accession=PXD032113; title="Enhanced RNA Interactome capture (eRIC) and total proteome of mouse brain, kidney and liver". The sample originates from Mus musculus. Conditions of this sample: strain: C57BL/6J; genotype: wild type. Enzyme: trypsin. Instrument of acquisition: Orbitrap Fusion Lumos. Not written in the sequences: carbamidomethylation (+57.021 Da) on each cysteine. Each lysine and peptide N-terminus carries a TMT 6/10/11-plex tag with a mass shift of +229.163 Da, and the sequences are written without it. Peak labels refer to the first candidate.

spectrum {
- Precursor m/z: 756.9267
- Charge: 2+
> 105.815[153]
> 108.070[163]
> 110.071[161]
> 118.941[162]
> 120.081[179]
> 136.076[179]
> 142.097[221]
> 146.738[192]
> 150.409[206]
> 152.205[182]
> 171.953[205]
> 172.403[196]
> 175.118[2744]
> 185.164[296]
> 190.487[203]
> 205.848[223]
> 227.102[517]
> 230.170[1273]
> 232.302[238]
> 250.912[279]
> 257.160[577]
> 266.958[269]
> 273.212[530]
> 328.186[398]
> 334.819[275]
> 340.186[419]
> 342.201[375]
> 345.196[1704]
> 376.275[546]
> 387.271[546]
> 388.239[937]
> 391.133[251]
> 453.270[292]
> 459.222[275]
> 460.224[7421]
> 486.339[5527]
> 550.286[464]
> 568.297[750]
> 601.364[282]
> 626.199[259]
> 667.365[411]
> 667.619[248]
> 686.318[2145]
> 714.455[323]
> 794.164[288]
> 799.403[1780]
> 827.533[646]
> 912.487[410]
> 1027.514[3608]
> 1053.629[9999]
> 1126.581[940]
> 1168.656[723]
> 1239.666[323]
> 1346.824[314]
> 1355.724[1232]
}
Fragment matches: 175.118: y1 +R, 387.271: y3 +LV, 486.339: y4 +V, 601.364: y5 +D, 714.455: y6 +I, 827.533: y7 +L, 1053.629: y9 +PE, 1168.656: y10 +D, 345.196: b1 +D, 460.224: b2 +D, 686.318: b4 +PE, 799.403: b5 +L, 912.487: b6 +I, 1027.514: b7 +D, 1126.581: b8 +V, 1239.666: b9 +L, 257.160: y2-NH3, 227.102: int PE, 328.186: int IDV, 340.186: int PEL, 342.201: int LID, 453.270: int PELI, 568.297: int PELID, 667.365: int PELIDV, 230.170: whole tag
Call: DDPELIDVLVR
Probability correct: 99%
Also possible: nothing close
Modifications: only the fixed ones; Calculated monoisotopic mass: 1511.8398 Da; Precursor error: -0.6 ppm; Matched intensity: 83%